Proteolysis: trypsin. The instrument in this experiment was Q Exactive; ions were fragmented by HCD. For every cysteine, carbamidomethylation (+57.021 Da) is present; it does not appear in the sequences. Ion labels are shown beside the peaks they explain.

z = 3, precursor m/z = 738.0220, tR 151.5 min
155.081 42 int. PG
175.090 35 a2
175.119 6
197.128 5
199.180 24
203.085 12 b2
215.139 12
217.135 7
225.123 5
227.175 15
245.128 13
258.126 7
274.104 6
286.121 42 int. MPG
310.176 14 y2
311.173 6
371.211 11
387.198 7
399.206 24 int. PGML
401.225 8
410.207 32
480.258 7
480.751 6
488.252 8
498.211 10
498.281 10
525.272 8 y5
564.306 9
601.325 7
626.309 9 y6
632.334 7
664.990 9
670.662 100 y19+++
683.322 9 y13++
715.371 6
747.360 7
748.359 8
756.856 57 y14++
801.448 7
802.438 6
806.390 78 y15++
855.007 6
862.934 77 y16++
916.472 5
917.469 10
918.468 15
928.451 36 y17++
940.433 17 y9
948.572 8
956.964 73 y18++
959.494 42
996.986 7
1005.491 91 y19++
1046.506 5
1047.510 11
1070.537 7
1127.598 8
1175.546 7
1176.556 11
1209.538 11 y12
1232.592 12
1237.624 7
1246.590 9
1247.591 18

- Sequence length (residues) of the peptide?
  21 residues.

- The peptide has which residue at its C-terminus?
  Lysine (K).

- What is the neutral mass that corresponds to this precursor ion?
  Subtract 1.00728 from the m/z and multiply the result by 3: 2211.044 Da.

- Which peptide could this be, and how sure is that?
  #1 AMPGMLVFRPGDANETSGAYK	99%